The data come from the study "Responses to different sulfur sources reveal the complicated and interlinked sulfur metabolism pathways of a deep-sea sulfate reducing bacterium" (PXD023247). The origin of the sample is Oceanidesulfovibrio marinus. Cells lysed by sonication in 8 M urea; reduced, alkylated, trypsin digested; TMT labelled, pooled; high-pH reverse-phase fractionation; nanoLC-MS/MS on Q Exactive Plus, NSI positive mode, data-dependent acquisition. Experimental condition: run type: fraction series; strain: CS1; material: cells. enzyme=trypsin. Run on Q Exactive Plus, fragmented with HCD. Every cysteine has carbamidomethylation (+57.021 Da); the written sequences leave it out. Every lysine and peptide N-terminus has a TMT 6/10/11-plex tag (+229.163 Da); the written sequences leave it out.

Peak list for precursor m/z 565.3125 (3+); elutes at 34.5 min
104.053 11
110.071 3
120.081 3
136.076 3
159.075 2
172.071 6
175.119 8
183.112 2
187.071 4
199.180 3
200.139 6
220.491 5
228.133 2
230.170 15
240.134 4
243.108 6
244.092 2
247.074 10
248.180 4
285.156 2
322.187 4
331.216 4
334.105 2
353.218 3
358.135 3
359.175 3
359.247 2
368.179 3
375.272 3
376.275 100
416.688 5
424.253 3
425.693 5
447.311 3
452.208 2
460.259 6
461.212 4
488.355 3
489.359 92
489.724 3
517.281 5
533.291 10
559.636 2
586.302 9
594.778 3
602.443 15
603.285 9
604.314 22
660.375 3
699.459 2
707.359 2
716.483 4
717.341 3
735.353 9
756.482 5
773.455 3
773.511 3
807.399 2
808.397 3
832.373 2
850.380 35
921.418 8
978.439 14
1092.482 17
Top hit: TEGSMDAGNLLK
Match confidence: 0.99
Chemical formula: C66[13C]8H126N16[15N]2O24S
Theoretical neutral mass: 1692.9122 Da
Mass error: +2.0 ppm
Protein's organism: Oceanidesulfovibrio marinus
Assigned peaks: 104.053: M immonium, 159.075: internal EG-CO, 172.071: internal GN, 187.071: internal EG, 200.139: internal NL-CO, 228.133: internal NL, 230.170: cleaved tag, 243.108: internal AGN, 244.092: internal DAG, 247.074: internal MD, 285.156: internal GNL, 331.216: b1, 334.105: internal SMD, 358.135: internal DAGN, 359.247: y1-NH3, 376.275: y1, 460.259: b2, 489.359: y2, 517.281: b3, 559.636: p-NH3+++, 586.302: b4-H2O, 602.443: y3, 604.314: b4, 699.459: y4-NH3, 707.359: a5, 716.483: y4, 717.341: b5-H2O, 735.353: b5, 756.482: y5-NH3, 773.511: y5, 832.373: b6-H2O, 850.380: b6, 921.418: b7, 978.439: b8, 1092.482: b9